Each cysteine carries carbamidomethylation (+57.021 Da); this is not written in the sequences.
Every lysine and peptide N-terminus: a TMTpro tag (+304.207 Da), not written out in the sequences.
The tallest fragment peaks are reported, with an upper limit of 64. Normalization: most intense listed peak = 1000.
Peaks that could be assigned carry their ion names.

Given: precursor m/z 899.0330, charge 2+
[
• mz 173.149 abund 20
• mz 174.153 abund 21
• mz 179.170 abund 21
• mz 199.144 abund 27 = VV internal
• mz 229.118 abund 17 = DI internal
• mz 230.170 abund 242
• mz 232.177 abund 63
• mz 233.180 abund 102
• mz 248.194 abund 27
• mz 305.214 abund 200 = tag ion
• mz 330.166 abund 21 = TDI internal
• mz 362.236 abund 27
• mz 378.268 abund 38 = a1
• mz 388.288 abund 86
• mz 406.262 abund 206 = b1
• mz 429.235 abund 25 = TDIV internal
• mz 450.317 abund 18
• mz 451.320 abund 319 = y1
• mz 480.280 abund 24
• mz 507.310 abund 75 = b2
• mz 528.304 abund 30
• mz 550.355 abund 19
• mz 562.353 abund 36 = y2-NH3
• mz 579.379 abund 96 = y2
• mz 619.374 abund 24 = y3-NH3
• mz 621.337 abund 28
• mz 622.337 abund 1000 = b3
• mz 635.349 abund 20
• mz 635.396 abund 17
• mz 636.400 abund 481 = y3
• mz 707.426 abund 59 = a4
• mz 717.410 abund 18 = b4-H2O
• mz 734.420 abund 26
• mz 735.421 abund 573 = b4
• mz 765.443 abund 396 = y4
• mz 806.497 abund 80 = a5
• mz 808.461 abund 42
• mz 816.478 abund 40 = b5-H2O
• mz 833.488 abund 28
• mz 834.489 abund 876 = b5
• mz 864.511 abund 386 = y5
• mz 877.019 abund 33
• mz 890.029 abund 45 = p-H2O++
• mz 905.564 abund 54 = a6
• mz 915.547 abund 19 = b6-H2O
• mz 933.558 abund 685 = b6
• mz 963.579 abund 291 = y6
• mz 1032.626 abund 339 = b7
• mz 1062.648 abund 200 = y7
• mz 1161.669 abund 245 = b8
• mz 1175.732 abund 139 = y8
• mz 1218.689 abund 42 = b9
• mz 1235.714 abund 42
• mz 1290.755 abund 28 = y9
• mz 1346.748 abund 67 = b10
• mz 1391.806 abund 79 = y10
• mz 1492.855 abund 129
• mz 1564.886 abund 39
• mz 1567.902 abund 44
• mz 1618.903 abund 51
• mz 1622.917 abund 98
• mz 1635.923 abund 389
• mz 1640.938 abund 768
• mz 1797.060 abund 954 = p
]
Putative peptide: TTDIVVVEGQK (99%)
PTMs: only the fixed ones
Molecular formula: C67[13C]14H139N15[15N]4O25
Monoisotopic mass: 1796.0541 Da
Share of listed intensity explained: 77%
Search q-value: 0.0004
Organism: Python bivittatus

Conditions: Organism: Python bivittatus. Sample details: material: heart ventricle tissue; mixed: pooled feeding timepoints (TMT multiplex). Proteolysis: trypsin. Data were collected on Q Exactive HF-X. Charge deconvolution was applied to those fragments whose charge was readable.